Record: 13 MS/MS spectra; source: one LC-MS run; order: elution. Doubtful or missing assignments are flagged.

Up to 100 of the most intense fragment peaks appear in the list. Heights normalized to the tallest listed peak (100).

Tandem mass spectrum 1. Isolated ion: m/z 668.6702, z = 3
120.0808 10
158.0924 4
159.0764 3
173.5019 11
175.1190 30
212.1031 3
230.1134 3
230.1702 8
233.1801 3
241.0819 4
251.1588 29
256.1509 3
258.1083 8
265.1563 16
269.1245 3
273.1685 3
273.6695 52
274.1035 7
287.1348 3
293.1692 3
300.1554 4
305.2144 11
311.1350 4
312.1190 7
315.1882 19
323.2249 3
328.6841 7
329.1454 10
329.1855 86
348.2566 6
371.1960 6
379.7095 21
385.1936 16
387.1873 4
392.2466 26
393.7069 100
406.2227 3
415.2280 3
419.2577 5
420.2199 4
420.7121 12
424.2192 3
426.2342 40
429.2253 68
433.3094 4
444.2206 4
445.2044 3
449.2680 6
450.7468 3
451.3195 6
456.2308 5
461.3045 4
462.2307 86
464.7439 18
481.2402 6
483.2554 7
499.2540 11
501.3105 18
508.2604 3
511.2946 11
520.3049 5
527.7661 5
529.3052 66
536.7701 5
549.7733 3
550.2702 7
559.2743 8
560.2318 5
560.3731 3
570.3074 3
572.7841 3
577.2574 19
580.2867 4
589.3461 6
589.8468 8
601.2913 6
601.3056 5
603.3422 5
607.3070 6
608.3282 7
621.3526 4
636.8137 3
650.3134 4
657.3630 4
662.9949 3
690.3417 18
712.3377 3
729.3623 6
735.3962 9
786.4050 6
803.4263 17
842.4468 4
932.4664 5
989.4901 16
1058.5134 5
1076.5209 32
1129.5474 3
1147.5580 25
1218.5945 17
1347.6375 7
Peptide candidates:
#1 [TMTpro]-SHQEAASGELLDGTER - 99%
Mods: a TMTpro tag on the N-terminus
Fragment assignments: 158.0924 is y1-NH3; 159.0764 is int AS; 175.1190 is y1; 212.1031 is int AAS-H2O; 230.1134 is int AAS; 256.1509 is b2-H2O^2; 258.1083 is int QE; 265.1563 is b2^2; 274.1035 is int SGE; 287.1348 is y2-NH3; 300.1554 is int GEL; 305.2144 is intact tag; 311.1350 is int QEA-H2O; 329.1454 is int QEA; 329.1855 is b3^2; 385.1936 is b4-NH3^2; 387.1873 is int SGEL; 392.2466 is b1; 393.7069 is b4^2; 420.2199 is b5-H2O^2; 420.7121 is b5-NH3^2; 429.2253 is b5^2; 444.2206 is y4-H2O; 445.2044 is y4-NH3; 456.2308 is b6-NH3^2; 462.2307 is y4; 464.7439 is b6^2; 499.2540 is b7-H2O^2; 501.3105 is a2; 508.2604 is b7^2; 511.2946 is b2-H2O; 527.7661 is b8-H2O^2; 529.3052 is b2; 536.7701 is b8^2; 560.2318 is y5-NH3; 577.2574 is y5; 601.2913 is b9^2; 657.3630 is b3; 662.9949 is precursor-NH3^3; 690.3417 is y6; 786.4050 is b4; 803.4263 is y7; 932.4664 is y8; 989.4901 is y9; 1058.5134 is y10-H2O; 1076.5209 is y10; 1129.5474 is y11-H2O; 1147.5580 is y11; 1218.5945 is y12; 1347.6375 is y13

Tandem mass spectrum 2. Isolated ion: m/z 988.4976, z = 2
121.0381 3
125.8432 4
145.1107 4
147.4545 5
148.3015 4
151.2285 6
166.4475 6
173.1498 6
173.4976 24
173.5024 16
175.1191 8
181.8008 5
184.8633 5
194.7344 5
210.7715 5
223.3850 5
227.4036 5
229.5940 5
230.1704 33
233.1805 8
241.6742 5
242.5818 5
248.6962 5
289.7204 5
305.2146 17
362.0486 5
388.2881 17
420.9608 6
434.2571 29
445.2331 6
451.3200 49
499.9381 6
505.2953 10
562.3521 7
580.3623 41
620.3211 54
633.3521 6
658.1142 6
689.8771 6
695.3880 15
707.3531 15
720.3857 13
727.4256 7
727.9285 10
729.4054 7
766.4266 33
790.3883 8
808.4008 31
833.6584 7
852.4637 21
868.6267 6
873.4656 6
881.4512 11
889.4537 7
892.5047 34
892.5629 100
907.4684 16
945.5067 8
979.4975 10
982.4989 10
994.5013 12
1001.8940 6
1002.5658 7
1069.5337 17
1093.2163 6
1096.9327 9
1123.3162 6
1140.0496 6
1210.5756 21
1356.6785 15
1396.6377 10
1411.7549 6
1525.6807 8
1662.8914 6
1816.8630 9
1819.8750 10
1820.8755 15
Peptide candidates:
#1 [TMTpro]-EADSTVSTDADEK[TMTpro] - 99%
Mods: a TMTpro tag on the N-terminus and a TMTpro tag on K13
Fragment assignments: 305.2146 is intact tag; 434.2571 is b1; 451.3200 is y1; 505.2953 is b2; 562.3521 is y2-H2O; 580.3623 is y2; 620.3211 is b3; 695.3880 is y3; 707.3531 is b4; 766.4266 is y4; 790.3883 is b5-H2O; 808.4008 is b5; 881.4512 is y5; 889.4537 is b6-H2O; 907.4684 is b6; 979.4975 is precursor-H2O^2; 982.4989 is y6; 994.5013 is b7; 1069.5337 is y7; 1210.5756 is b9; 1356.6785 is y10; 1396.6377 is b11; 1525.6807 is b12

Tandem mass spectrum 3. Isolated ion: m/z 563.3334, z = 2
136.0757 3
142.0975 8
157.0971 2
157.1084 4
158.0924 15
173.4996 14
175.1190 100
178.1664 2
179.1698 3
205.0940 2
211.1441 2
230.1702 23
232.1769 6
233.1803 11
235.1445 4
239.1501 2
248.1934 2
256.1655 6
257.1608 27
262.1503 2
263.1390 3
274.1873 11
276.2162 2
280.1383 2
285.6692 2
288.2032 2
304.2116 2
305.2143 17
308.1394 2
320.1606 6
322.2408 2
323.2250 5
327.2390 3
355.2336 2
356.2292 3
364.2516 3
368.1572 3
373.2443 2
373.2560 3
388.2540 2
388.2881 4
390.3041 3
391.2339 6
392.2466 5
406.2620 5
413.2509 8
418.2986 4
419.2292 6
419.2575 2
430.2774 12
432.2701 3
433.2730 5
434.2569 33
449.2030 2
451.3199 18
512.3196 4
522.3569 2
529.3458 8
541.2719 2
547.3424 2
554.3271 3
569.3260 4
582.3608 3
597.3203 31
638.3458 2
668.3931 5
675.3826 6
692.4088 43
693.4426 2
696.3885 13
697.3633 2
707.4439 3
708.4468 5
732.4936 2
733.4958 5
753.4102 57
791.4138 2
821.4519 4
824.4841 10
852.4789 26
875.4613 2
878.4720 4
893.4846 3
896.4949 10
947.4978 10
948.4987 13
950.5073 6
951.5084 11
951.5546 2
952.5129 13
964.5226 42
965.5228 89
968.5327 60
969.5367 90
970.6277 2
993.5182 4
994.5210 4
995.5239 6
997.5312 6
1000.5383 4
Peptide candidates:
#1 [TMTpro]-EYVGVVR - 99%
Mods: a TMTpro tag on the N-terminus
Fragment assignments: 136.0757 is imm Y; 157.1084 is y1-H2O; 158.0924 is y1-NH3; 175.1190 is y1; 256.1655 is int VGV; 257.1608 is y2-NH3; 274.1873 is y2; 305.2143 is intact tag; 320.1606 is int YVG; 355.2336 is int VGVV; 356.2292 is y3-NH3; 373.2560 is y3; 406.2620 is a1; 413.2509 is y4-NH3; 419.2292 is int YVGV; 430.2774 is y4; 434.2569 is b1; 512.3196 is y5-NH3; 529.3458 is y5; 554.3271 is precursor-H2O^2; 569.3260 is a2; 597.3203 is b2; 668.3931 is a3; 675.3826 is y6-NH3; 692.4088 is y6; 696.3885 is b3; 753.4102 is b4; 824.4841 is a5; 852.4789 is b5; 951.5546 is b6

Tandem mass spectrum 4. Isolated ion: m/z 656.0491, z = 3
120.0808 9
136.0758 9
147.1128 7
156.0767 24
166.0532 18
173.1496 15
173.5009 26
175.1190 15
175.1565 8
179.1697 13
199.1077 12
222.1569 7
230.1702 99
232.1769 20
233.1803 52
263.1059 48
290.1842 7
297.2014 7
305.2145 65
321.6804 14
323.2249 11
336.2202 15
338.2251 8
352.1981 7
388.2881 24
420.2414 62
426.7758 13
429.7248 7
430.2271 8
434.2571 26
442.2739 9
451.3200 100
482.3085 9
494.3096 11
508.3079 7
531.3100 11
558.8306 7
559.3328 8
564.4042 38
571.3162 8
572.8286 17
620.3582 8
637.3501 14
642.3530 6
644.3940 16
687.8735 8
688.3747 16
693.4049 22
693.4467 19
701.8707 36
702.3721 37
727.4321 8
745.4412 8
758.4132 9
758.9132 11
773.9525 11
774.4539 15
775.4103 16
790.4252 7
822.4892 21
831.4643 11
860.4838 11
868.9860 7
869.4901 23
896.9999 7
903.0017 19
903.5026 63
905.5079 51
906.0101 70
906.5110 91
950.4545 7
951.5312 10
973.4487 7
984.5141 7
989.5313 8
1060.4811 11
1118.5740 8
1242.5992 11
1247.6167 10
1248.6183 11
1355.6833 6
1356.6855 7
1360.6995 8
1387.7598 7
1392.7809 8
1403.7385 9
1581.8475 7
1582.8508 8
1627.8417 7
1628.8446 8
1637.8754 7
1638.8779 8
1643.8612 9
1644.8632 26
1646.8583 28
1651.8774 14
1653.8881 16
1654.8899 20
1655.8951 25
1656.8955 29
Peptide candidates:
#1 [TMTpro]-DK[TMTpro]YEEEIK[TMTpro] - 99%
Mods: a TMTpro tag on the N-terminus, a TMTpro tag on K2 and a TMTpro tag on K8
Fragment assignments: 136.0758 is imm Y; 305.2145 is intact tag; 338.2251 is y3-H2O^2; 420.2414 is b1; 426.7758 is b2^2; 451.3200 is y1; 508.3079 is b3^2; 564.4042 is y2; 572.8286 is b4^2; 637.3501 is b5^2; 693.4467 is y3; 701.8707 is b6^2; 702.3721 is b6^2 M+1; 758.4132 is b7^2; 758.9132 is b7^2 M+1; 773.9525 is y7^2; 774.4539 is y7^2 M+1; 822.4892 is y4; 951.5312 is y5

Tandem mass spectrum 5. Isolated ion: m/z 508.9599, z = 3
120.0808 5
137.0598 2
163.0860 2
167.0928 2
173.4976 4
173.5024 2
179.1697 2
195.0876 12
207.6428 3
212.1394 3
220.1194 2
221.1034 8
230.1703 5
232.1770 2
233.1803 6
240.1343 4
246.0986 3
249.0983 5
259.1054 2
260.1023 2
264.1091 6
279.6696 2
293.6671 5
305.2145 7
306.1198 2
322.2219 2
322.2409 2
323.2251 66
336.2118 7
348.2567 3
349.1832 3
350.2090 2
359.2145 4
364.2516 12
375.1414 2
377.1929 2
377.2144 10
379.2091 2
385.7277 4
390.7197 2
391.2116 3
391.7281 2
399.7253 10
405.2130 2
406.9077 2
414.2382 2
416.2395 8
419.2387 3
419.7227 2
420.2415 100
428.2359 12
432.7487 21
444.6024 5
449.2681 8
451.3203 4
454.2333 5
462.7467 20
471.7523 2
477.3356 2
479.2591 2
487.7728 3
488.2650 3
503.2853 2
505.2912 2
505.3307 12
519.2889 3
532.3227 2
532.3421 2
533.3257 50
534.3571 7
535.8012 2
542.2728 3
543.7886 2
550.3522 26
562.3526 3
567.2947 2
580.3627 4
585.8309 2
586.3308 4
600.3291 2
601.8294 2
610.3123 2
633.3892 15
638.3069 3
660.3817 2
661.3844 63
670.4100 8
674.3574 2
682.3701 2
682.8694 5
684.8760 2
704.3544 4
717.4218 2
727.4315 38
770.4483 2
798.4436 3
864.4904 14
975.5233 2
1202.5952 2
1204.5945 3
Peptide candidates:
#1 [TMTpro]-LQDHFEK[TMTpro] - 60%
#2 [TMTpro]-LDQHFEK[TMTpro] - 15%
The order of two neighbouring residues is in doubt.
Fragment assignments (first sequence): 120.0808 is imm F; 305.2145 is intact tag; 390.7197 is b4-H2O^2; 391.2116 is b4-NH3^2; 399.7253 is b4^2; 432.7487 is y4^2; 451.3203 is y1; 503.2853 is precursor-NH3^3; 562.3526 is y2-H2O; 580.3627 is y2; 633.3892 is a3; 661.3844 is b3; 727.4315 is y3; 770.4483 is a4; 798.4436 is b4; 864.4904 is y4

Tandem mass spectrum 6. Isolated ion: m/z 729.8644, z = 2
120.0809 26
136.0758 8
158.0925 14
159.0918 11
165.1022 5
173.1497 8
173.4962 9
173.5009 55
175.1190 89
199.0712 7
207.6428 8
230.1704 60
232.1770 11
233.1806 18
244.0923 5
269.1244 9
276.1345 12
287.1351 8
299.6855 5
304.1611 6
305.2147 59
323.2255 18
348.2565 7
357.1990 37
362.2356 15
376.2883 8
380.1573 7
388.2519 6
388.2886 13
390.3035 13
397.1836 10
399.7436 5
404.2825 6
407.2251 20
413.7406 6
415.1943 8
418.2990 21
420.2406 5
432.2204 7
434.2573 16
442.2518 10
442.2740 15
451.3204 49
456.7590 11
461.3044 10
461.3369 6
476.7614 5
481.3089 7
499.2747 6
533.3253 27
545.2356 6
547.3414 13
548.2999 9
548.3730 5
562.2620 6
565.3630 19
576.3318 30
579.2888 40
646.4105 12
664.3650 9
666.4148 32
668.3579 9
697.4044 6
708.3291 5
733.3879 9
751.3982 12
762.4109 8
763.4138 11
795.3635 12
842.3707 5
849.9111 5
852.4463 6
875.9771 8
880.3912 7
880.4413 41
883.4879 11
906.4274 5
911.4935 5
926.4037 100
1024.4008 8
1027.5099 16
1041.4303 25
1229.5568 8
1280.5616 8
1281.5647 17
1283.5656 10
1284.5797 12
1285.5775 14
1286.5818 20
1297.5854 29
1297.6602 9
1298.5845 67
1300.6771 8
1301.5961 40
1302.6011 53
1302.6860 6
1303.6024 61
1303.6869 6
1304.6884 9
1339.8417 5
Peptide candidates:
#1 [TMTpro]-LDMSEFQER - 99%
Mods: a TMTpro tag on the N-terminus
Fragment assignments: 120.0809 is imm F; 158.0925 is y1-NH3; 175.1190 is y1; 287.1351 is y2-NH3; 304.1611 is y2; 305.2147 is intact tag; 390.3035 is a1; 415.1943 is y3-NH3; 418.2990 is b1; 432.2204 is y3; 533.3253 is b2; 562.2620 is y4-NH3; 579.2888 is y4; 664.3650 is b3; 708.3291 is y5; 733.3879 is b4-H2O; 751.3982 is b4; 795.3635 is y6; 852.4463 is a5; 880.4413 is b5; 926.4037 is y7; 1024.4008 is y8-NH3; 1027.5099 is b6; 1041.4303 is y8

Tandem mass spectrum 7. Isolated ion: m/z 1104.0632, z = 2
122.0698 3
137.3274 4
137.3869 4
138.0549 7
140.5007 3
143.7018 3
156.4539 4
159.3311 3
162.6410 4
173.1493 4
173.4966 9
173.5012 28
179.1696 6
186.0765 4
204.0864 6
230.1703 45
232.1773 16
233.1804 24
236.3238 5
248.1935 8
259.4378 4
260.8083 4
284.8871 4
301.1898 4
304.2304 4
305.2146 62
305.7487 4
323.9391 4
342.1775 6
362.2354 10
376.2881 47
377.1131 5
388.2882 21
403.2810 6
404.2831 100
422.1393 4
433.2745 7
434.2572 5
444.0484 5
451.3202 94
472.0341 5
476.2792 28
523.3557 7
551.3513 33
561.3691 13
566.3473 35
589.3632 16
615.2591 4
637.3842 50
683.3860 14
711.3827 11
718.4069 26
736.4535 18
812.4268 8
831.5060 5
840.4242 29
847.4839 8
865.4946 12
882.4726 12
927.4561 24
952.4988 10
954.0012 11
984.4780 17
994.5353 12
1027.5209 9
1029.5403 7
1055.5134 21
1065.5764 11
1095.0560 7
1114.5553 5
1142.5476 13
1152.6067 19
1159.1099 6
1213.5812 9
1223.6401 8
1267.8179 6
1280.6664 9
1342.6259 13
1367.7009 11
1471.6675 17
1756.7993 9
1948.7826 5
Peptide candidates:
#1 [TMTpro]-VFC[Carbamidomethyl]ESGASAEEVADK[TMTpro] - 99%
Mods: a TMTpro tag on the N-terminus, carbamidomethylation on C3 and a TMTpro tag on K15
Fragment assignments: 305.2146 is intact tag; 376.2881 is a1; 377.1131 is int C[Carbamidomethyl]ES; 404.2831 is b1; 451.3202 is y1; 523.3557 is a2; 551.3513 is b2; 566.3473 is y2; 637.3842 is y3; 683.3860 is a3; 711.3827 is b3; 736.4535 is y4; 812.4268 is a4; 840.4242 is b4; 847.4839 is y5-H2O; 865.4946 is y5; 927.4561 is b5; 984.4780 is b6; 994.5353 is y6; 1027.5209 is a7; 1055.5134 is b7; 1065.5764 is y7; 1095.0560 is precursor-H2O^2; 1114.5553 is a8; 1142.5476 is b8; 1152.6067 is y8; 1213.5812 is b9; 1223.6401 is y9; 1280.6664 is y10; 1342.6259 is b10; 1367.7009 is y11; 1471.6675 is b11; 1756.7993 is b14

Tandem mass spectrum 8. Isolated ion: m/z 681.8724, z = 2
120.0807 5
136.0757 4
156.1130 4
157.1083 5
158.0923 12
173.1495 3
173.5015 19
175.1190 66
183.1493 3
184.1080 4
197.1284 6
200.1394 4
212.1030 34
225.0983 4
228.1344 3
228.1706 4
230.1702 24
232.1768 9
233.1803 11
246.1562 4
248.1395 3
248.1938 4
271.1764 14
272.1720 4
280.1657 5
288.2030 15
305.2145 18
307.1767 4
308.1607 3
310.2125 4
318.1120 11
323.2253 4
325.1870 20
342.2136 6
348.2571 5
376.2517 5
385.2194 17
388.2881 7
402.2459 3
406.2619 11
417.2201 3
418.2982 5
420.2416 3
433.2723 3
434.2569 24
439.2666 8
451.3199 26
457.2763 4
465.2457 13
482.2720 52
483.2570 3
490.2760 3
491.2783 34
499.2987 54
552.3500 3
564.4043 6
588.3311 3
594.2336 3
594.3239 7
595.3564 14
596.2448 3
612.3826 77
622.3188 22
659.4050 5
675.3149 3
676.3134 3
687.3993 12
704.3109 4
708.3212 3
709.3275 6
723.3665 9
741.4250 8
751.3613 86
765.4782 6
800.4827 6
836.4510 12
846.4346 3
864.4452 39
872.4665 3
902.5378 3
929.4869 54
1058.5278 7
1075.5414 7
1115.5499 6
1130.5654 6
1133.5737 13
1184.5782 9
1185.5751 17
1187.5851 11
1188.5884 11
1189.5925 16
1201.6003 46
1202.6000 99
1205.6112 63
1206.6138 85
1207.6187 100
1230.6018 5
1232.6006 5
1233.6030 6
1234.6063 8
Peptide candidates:
#1 [TMTpro]-EGMEIPNLR - 99%
Mods: a TMTpro tag on the N-terminus
Fragment assignments: 157.1083 is y1-H2O; 158.0923 is y1-NH3; 175.1190 is y1; 184.1080 is int PN-CO; 200.1394 is int NL-CO; 212.1030 is int PN; 228.1344 is int NL; 271.1764 is y2-NH3; 288.2030 is y2; 305.2145 is intact tag; 318.1120 is int GME; 325.1870 is int IPN; 385.2194 is y3-NH3; 402.2459 is y3; 406.2619 is a1; 434.2569 is b1; 465.2457 is y8^2; 482.2720 is y4-NH3; 491.2783 is b2; 499.2987 is y4; 594.3239 is a3; 595.3564 is y5-NH3; 612.3826 is y5; 622.3188 is b3; 723.3665 is a4; 741.4250 is y6; 751.3613 is b4; 836.4510 is a5; 846.4346 is b5-H2O; 864.4452 is b5; 872.4665 is y7; 929.4869 is y8; 1075.5414 is b7

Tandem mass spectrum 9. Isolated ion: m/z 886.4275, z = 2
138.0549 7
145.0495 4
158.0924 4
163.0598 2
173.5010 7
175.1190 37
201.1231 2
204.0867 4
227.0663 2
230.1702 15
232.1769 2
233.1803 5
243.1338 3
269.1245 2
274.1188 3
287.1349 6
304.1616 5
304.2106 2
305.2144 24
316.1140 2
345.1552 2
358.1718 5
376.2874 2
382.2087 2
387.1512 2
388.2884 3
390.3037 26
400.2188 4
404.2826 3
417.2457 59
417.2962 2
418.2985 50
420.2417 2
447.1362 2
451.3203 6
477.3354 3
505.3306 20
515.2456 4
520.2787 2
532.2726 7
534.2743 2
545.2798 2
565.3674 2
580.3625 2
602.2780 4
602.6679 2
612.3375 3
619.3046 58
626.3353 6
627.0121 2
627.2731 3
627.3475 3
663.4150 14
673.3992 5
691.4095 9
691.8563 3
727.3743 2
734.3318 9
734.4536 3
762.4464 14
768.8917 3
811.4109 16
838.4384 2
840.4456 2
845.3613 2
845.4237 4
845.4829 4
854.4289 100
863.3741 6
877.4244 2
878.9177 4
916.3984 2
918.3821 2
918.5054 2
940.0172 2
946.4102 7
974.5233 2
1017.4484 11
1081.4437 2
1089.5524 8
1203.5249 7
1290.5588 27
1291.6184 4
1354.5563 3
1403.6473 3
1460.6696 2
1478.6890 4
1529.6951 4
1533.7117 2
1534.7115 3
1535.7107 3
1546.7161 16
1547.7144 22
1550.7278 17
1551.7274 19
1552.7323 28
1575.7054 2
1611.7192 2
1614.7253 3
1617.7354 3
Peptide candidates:
#1 [TMTpro]-ISWAM[Oxidation]EDSDLER - 99%
Mods: a TMTpro tag on the N-terminus and oxidation on M5
Fragment assignments: 158.0924 is y1-NH3; 175.1190 is y1; 243.1338 is int LE; 274.1188 is int SW; 287.1349 is y2-NH3; 304.1616 is y2; 305.2144 is intact tag; 345.1552 is int SWA; 390.3037 is a1; 400.2188 is y3-NH3; 417.2457 is y3; 418.2985 is b1; 447.1362 is int EDSD; 477.3354 is a2; 505.3306 is b2; 515.2456 is y4-NH3; 532.2726 is y4; 602.2780 is y5-NH3; 619.3046 is y5; 663.4150 is a3; 673.3992 is b3-H2O; 691.4095 is b3; 734.3318 is y6; 734.4536 is a4; 762.4464 is b4; 845.3613 is y7-H2O; 845.4829 is b5-CH4SO; 854.4289 is precursor-CH4SO^2; 863.3741 is y7; 877.4244 is precursor-H2O^2; 946.4102 is y8-CH4SO; 974.5233 is b6-CH4SO; 1017.4484 is y9-CH4SO; 1081.4437 is y9; 1089.5524 is b7-CH4SO; 1203.5249 is y10-CH4SO; 1290.5588 is y11-CH4SO; 1291.6184 is b9-CH4SO; 1354.5563 is y11

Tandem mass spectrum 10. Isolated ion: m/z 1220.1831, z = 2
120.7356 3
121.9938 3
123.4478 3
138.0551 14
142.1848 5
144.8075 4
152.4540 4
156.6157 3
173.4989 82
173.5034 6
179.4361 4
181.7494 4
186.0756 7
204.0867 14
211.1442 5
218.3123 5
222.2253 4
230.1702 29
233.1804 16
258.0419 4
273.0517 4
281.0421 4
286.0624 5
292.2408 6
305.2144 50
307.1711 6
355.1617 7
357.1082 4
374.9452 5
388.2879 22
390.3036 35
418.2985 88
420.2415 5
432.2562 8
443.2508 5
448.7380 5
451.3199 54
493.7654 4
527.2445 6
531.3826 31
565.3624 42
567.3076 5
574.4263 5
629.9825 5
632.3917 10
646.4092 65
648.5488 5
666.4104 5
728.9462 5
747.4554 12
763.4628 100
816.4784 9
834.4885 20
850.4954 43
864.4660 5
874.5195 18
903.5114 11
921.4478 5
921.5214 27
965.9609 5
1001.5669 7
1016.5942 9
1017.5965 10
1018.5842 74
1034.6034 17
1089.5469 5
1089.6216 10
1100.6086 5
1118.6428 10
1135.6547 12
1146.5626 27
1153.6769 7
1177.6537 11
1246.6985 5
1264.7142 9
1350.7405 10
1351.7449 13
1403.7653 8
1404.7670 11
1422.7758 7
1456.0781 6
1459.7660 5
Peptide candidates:
#1 [TMTpro]-ILDTSSLTQSAPASPTNK[TMTpro] - 99%
Mods: a TMTpro tag on the N-terminus and a TMTpro tag on K18
Fragment assignments: 305.2144 is intact tag; 390.3036 is a1; 418.2985 is b1; 451.3199 is y1; 531.3826 is b2; 565.3624 is y2; 646.4092 is b3; 666.4104 is y3; 747.4554 is b4; 763.4628 is y4; 816.4784 is b5-H2O; 834.4885 is b5; 850.4954 is y5; 903.5114 is b6-H2O; 921.5214 is b6; 1001.5669 is y7-NH3; 1016.5942 is b7-H2O; 1017.5965 is b7-H2O M+1; 1018.5842 is y7; 1034.6034 is b7; 1089.6216 is y8; 1135.6547 is b8; 1350.7405 is b10; 1351.7449 is b10 M+1; 1403.7653 is b11-H2O; 1404.7670 is b11-H2O M+1

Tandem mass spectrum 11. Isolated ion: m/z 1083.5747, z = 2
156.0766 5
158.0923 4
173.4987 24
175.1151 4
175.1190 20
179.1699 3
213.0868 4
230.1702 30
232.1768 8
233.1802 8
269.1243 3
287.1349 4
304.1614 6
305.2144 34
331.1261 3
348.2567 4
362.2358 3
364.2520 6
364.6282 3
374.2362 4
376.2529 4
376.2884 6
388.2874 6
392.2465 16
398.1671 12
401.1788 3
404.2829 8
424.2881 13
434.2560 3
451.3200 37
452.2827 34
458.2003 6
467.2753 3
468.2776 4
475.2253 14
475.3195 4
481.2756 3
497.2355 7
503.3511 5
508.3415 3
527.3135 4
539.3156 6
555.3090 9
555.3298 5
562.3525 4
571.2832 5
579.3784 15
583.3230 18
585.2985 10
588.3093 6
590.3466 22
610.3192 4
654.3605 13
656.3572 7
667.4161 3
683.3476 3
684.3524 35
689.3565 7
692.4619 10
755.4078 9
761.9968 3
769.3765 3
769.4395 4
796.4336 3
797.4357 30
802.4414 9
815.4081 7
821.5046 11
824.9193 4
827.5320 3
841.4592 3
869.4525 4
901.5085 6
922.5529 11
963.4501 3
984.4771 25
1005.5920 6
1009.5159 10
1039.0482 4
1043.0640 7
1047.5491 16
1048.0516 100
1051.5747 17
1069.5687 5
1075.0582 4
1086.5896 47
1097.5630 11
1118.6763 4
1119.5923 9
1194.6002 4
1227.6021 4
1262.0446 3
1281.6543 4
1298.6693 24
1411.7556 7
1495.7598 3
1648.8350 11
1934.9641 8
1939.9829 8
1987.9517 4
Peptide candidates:
#1 [TMTpro]-FMATNDLM[Oxidation]TELQK[TMTpro] - 99%
Mods: a TMTpro tag on the N-terminus, oxidation on M8 and a TMTpro tag on K13
Fragment assignments: 269.1243 is int ATN-H2O; 287.1349 is int ATN; 305.2144 is intact tag; 331.1261 is int TND; 424.2881 is a1; 451.3200 is y1; 452.2827 is b1; 555.3298 is a2; 562.3525 is y2-NH3; 579.3784 is y2; 583.3230 is b2; 654.3605 is b3; 692.4619 is y3; 755.4078 is b4; 821.5046 is y4; 841.4592 is a5; 869.4525 is b5; 922.5529 is y5; 984.4771 is b6; 1005.5920 is y6-CH4SO; 1051.5747 is y6-H2O; 1069.5687 is a7; 1075.0582 is precursor-NH3^2; 1097.5630 is b7; 1118.6763 is y7-CH4SO; 1281.6543 is b9-CH4SO; 1495.7598 is y10-NH3

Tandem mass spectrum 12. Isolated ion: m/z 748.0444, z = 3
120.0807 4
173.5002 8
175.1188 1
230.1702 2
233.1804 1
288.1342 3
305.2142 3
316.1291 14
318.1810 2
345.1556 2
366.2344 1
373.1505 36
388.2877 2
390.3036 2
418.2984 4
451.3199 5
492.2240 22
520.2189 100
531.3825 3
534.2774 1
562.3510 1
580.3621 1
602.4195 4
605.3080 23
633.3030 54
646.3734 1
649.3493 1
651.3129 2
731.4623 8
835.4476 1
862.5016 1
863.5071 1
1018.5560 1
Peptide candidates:
#1 [TMTpro]-LLAEMSSFC[Carbamidomethyl]GDM[Oxidation]EK[TMTpro] - 90%
Mods: a TMTpro tag on the N-terminus, carbamidomethylation on C9, oxidation on M12 and a TMTpro tag on K14
Fragment assignments: 120.0807 is imm F; 305.2142 is intact tag; 390.3036 is a1; 418.2984 is b1; 451.3199 is y1; 531.3825 is b2; 562.3510 is y2-H2O; 580.3621 is y2; 602.4195 is b3; 731.4623 is b4; 835.4476 is y5-CH4SO; 862.5016 is b5; 1018.5560 is b7-H2O

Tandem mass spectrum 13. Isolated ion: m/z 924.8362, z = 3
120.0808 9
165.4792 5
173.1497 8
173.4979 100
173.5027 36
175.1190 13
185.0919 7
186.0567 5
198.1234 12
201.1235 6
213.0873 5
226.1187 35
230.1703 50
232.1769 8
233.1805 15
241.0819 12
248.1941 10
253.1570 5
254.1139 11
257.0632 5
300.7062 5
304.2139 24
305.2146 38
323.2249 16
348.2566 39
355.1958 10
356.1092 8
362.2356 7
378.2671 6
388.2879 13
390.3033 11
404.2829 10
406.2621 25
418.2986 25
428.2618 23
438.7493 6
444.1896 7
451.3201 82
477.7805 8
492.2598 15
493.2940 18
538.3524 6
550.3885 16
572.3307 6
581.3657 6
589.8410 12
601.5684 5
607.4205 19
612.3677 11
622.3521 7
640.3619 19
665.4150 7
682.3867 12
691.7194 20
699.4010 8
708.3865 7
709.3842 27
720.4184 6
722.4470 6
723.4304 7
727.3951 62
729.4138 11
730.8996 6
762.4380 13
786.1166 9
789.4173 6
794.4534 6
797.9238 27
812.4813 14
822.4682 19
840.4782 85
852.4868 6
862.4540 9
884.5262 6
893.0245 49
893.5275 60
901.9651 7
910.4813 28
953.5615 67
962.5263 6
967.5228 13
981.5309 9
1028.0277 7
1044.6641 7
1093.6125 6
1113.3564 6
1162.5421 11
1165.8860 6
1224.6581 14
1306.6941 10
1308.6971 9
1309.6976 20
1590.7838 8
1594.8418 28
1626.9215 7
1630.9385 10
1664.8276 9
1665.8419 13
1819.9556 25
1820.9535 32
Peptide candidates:
#1 [TMTpro]-TSFSLLPQPSSVMLEEDRK[TMTpro] - 90%
Mods: a TMTpro tag on the N-terminus and a TMTpro tag on K19
Fragment assignments: 120.0808 is imm F; 304.2139 is y2^2; 305.2146 is intact tag; 378.2671 is a1; 406.2621 is b1; 451.3201 is y1; 493.2940 is b2; 607.4205 is y2; 612.3677 is a3; 622.3521 is b3-H2O; 640.3619 is b3; 699.4010 is a4; 709.3842 is b4-H2O; 722.4470 is y3; 727.3951 is b4; 789.4173 is y11-NH3^2; 797.9238 is y11^2; 812.4813 is a5; 822.4682 is b5-H2O; 840.4782 is b5; 901.9651 is y13-NH3^2; 910.4813 is y13^2; 953.5615 is b6; 962.5263 is y5-H2O; 1093.6125 is y6; 1224.6581 is y7; 1306.6941 is y8-NH3; 1594.8418 is y11; 1819.9556 is y13; 1820.9535 is y13 M+1

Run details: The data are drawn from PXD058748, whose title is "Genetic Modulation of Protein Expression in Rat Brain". The sample was obtained from Rattus norvegicus. The digesting enzyme was trypsin. MS/MS on Orbitrap Fusion, fragmentation by HCD.